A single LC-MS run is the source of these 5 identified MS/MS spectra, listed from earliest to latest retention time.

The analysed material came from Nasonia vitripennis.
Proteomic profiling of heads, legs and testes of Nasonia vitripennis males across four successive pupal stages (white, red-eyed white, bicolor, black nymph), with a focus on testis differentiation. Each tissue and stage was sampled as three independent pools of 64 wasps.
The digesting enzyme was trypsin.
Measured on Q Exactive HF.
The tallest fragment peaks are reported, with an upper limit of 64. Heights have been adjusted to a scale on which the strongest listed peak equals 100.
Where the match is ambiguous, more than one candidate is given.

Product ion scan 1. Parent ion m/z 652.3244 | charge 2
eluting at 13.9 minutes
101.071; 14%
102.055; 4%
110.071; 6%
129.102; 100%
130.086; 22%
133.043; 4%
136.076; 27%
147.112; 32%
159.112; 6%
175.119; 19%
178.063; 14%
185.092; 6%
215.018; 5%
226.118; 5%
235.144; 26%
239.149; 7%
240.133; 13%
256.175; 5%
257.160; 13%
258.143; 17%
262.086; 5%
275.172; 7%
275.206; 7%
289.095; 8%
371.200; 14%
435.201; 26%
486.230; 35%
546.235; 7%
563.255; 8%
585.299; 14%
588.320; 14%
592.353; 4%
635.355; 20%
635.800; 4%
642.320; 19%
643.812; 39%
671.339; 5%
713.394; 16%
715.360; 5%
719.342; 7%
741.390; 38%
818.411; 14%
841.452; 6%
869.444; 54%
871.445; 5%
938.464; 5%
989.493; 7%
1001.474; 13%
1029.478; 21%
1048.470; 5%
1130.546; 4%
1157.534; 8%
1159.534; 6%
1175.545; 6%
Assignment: VRDDVGVQC[+57.0215]QK, probability 99%
Molecular formula: C52H90N18O19S
Precursor neutral mass: 1302.634 Da
Order taken from the database: V1-R2
Peak labels:
101.071; 14% = immonium Q
102.055; 4% = unassigned
110.071; 6% = unassigned
129.102; 100% = y1-H2O
130.086; 22% = y1-NH3
133.043; 4% = immonium C(cam)
136.076; 27% = unassigned
147.112; 32% = y1
159.112; 6% = unassigned
175.119; 19% = unassigned
178.063; 14% = unassigned
185.092; 6% = unassigned
215.018; 5% = unassigned
226.118; 5% = unassigned
235.144; 26% = unassigned
239.149; 7% = b2-NH3
240.133; 13% = unassigned
256.175; 5% = b2
257.160; 13% = y2-H2O
258.143; 17% = y2-NH3
262.086; 5% = unassigned
275.172; 7% = y2
275.206; 7% = unassigned
289.095; 8% = internal-QC[+57.0215]
371.200; 14% = b3
435.201; 26% = y3
486.230; 35% = b4
546.235; 7% = y4-NH3
563.255; 8% = y4
585.299; 14% = b5
588.320; 14% = unassigned
592.353; 4% = unassigned
635.355; 20% = unassigned
635.800; 4% = unassigned
642.320; 19% = b6
643.812; 39% = prec-NH3²⁺
671.339; 5% = unassigned
713.394; 16% = a7
715.360; 5% = unassigned
719.342; 7% = y6
741.390; 38% = b7
818.411; 14% = y7
841.452; 6% = a8
869.444; 54% = b8
871.445; 5% = unassigned
938.464; 5% = unassigned
989.493; 7% = unassigned
1001.474; 13% = unassigned
1029.478; 21% = b9
1048.470; 5% = y9
1130.546; 4% = unassigned
1157.534; 8% = b10
1159.534; 6% = unassigned
1175.545; 6% = unassigned

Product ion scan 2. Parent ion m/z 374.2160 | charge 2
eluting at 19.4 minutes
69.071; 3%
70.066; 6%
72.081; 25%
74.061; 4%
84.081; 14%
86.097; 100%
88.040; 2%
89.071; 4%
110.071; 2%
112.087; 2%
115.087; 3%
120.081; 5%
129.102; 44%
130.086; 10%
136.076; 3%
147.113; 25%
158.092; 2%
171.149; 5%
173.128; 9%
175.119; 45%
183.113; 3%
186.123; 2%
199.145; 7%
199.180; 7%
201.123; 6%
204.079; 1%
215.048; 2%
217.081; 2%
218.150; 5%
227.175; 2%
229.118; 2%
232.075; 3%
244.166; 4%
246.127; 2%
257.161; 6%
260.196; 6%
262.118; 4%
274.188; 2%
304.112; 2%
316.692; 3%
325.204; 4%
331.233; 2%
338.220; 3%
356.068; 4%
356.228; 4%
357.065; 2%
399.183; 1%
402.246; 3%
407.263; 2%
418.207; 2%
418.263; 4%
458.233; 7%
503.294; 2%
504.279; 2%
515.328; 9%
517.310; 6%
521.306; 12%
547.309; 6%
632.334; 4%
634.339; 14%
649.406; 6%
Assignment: ISESLAK, probability 95%; or LSESLAK, probability 5%
Molecular formula: C32H58N8O12
Precursor neutral mass: 746.417 Da
Order taken from the database: none
Peak labels for the leading candidate:
69.071; 3% = unassigned
70.066; 6% = unassigned
72.081; 25% = unassigned
74.061; 4% = unassigned
84.081; 14% = immonium K-NH3
86.097; 100% = immonium L/I
88.040; 2% = unassigned
89.071; 4% = unassigned
110.071; 2% = unassigned
112.087; 2% = unassigned
115.087; 3% = unassigned
120.081; 5% = unassigned
129.102; 44% = y1-H2O
130.086; 10% = y1-NH3
136.076; 3% = unassigned
147.113; 25% = y1
158.092; 2% = unassigned
171.149; 5% = unassigned
173.128; 9% = a2
175.119; 45% = unassigned
183.113; 3% = b2-H2O
186.123; 2% = unassigned
199.145; 7% = unassigned
199.180; 7% = unassigned
201.123; 6% = b2
204.079; 1% = unassigned
215.048; 2% = unassigned
217.081; 2% = unassigned
218.150; 5% = y2
227.175; 2% = unassigned
229.118; 2% = unassigned
232.075; 3% = unassigned
244.166; 4% = unassigned
246.127; 2% = unassigned
257.161; 6% = unassigned
260.196; 6% = unassigned
262.118; 4% = unassigned
274.188; 2% = unassigned
304.112; 2% = internal-SES
316.692; 3% = unassigned
325.204; 4% = unassigned
331.233; 2% = y3
338.220; 3% = unassigned
356.068; 4% = unassigned
356.228; 4% = unassigned
357.065; 2% = unassigned
399.183; 1% = b4-H2O
402.246; 3% = unassigned
407.263; 2% = unassigned
418.207; 2% = unassigned
418.263; 4% = y4
458.233; 7% = unassigned
503.294; 2% = unassigned
504.279; 2% = unassigned
515.328; 9% = unassigned
517.310; 6% = unassigned
521.306; 12% = unassigned
547.309; 6% = y5
632.334; 4% = unassigned
634.339; 14% = y6
649.406; 6% = unassigned

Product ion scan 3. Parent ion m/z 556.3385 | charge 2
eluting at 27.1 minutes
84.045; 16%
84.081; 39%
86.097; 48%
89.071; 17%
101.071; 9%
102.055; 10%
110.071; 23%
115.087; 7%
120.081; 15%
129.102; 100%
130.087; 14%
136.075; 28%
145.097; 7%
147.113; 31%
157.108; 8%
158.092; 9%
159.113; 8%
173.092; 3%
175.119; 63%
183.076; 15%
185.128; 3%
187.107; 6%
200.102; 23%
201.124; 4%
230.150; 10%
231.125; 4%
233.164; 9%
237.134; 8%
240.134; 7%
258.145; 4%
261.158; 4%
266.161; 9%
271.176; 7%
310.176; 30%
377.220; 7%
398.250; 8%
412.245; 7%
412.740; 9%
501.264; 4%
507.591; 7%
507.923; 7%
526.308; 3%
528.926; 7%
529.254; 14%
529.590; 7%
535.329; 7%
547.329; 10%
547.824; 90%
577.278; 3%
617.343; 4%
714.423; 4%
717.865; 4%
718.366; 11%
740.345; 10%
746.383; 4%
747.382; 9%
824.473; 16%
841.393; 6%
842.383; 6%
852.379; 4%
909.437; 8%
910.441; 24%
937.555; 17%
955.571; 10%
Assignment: RLQQLNAIR, probability 99%
Molecular formula: C47H86N18O13
Precursor neutral mass: 1110.662 Da
Order taken from the database: L2-Q3, L5-N6
Peak labels:
84.045; 16% = immonium Q-NH3
84.081; 39% = unassigned
86.097; 48% = immonium L/I
89.071; 17% = unassigned
101.071; 9% = immonium Q
102.055; 10% = unassigned
110.071; 23% = unassigned
115.087; 7% = unassigned
120.081; 15% = unassigned
129.102; 100% = unassigned
130.087; 14% = unassigned
136.075; 28% = unassigned
145.097; 7% = unassigned
147.113; 31% = unassigned
157.108; 8% = y1-H2O
158.092; 9% = y1-NH3
159.113; 8% = unassigned
173.092; 3% = unassigned
175.119; 63% = y1
183.076; 15% = unassigned
185.128; 3% = unassigned
187.107; 6% = unassigned
200.102; 23% = unassigned
201.124; 4% = unassigned
230.150; 10% = unassigned
231.125; 4% = unassigned
233.164; 9% = unassigned
237.134; 8% = unassigned
240.134; 7% = unassigned
258.145; 4% = unassigned
261.158; 4% = unassigned
266.161; 9% = unassigned
271.176; 7% = y2-NH3
310.176; 30% = unassigned
377.220; 7% = b6²⁺
398.250; 8% = b3
412.245; 7% = unassigned
412.740; 9% = b7²⁺
501.264; 4% = unassigned
507.591; 7% = unassigned
507.923; 7% = unassigned
526.308; 3% = b4
528.926; 7% = unassigned
529.254; 14% = unassigned
529.590; 7% = unassigned
535.329; 7% = unassigned
547.329; 10% = prec-H2O²⁺
547.824; 90% = prec-NH3²⁺
577.278; 3% = unassigned
617.343; 4% = unassigned
714.423; 4% = y6
717.865; 4% = unassigned
718.366; 11% = unassigned
740.345; 10% = unassigned
746.383; 4% = unassigned
747.382; 9% = unassigned
824.473; 16% = b7
841.393; 6% = unassigned
842.383; 6% = unassigned
852.379; 4% = unassigned
909.437; 8% = unassigned
910.441; 24% = unassigned
937.555; 17% = b8
955.571; 10% = y8

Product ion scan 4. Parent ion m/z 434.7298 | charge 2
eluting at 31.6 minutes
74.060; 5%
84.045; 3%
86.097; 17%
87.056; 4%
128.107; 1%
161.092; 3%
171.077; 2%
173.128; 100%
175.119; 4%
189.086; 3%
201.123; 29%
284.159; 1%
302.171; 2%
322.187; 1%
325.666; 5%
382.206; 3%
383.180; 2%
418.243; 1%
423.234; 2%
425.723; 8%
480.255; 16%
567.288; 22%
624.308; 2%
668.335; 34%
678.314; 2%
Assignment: SLTSGTFR, probability 99%
Molecular formula: C37H61N11O13
Precursor neutral mass: 867.445 Da
Order taken from the database: S1-L2
Peak labels:
74.060; 5% = immonium T
84.045; 3% = unassigned
86.097; 17% = immonium L/I
87.056; 4% = unassigned
128.107; 1% = unassigned
161.092; 3% = internal-TS-CO
171.077; 2% = internal-TS-H2O
173.128; 100% = a2
175.119; 4% = y1
189.086; 3% = internal-TS
201.123; 29% = b2
284.159; 1% = b3-H2O
302.171; 2% = b3
322.187; 1% = y2
325.666; 5% = y6-H2O²⁺
382.206; 3% = y7-H2O²⁺
383.180; 2% = unassigned
418.243; 1% = unassigned
423.234; 2% = y3
425.723; 8% = prec-H2O²⁺
480.255; 16% = y4
567.288; 22% = y5
624.308; 2% = unassigned
668.335; 34% = y6
678.314; 2% = unassigned

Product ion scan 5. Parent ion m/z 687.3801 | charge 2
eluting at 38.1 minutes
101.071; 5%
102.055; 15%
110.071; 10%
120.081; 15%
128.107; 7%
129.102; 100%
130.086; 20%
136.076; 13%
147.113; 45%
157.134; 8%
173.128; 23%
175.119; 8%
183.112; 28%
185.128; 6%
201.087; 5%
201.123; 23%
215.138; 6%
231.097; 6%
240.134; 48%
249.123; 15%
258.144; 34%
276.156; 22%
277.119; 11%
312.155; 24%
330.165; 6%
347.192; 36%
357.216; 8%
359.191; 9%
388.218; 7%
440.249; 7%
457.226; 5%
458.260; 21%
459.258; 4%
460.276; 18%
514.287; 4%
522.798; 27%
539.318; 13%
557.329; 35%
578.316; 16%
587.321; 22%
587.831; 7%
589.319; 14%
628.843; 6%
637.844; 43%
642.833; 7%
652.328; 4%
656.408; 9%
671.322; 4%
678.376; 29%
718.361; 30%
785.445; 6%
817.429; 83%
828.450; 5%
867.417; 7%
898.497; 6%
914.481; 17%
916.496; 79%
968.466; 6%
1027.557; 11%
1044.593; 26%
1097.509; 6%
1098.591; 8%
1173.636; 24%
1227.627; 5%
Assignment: VTEKVVEEIAEK, probability 99%
Molecular formula: C60H104N14O22
Precursor neutral mass: 1372.746 Da
Order taken from the database: none
Peak labels:
101.071; 5% = unassigned
102.055; 15% = immonium E
110.071; 10% = unassigned
120.081; 15% = unassigned
128.107; 7% = unassigned
129.102; 100% = y1-H2O
130.086; 20% = y1-NH3
136.076; 13% = unassigned
147.113; 45% = y1
157.134; 8% = internal-IA-CO
173.128; 23% = a2
175.119; 8% = unassigned
183.112; 28% = b2-H2O
185.128; 6% = internal-IA
201.087; 5% = internal-AE
201.123; 23% = b2
215.138; 6% = unassigned
231.097; 6% = internal-TE
240.134; 48% = unassigned
249.123; 15% = unassigned
258.144; 34% = y2-H2O
276.156; 22% = y2
277.119; 11% = unassigned
312.155; 24% = b3-H2O
330.165; 6% = b3
347.192; 36% = y3
357.216; 8% = unassigned
359.191; 9% = internal-TEK
388.218; 7% = unassigned
440.249; 7% = b4-H2O
457.226; 5% = internal-VVEE
458.260; 21% = b4
459.258; 4% = unassigned
460.276; 18% = y4
514.287; 4% = b9²⁺
522.798; 27% = y9²⁺
539.318; 13% = b5-H2O
557.329; 35% = b5
578.316; 16% = y10-H2O²⁺
587.321; 22% = y10²⁺
587.831; 7% = unassigned
589.319; 14% = y5
628.843; 6% = y11-H2O²⁺
637.844; 43% = y11²⁺
642.833; 7% = unassigned
652.328; 4% = unassigned
656.408; 9% = unassigned
671.322; 4% = unassigned
678.376; 29% = prec-H2O²⁺
718.361; 30% = y6
785.445; 6% = b7
817.429; 83% = y7
828.450; 5% = unassigned
867.417; 7% = unassigned
898.497; 6% = unassigned
914.481; 17% = b8
916.496; 79% = y8
968.466; 6% = unassigned
1027.557; 11% = b9
1044.593; 26% = y9
1097.509; 6% = unassigned
1098.591; 8% = unassigned
1173.636; 24% = y10
1227.627; 5% = unassigned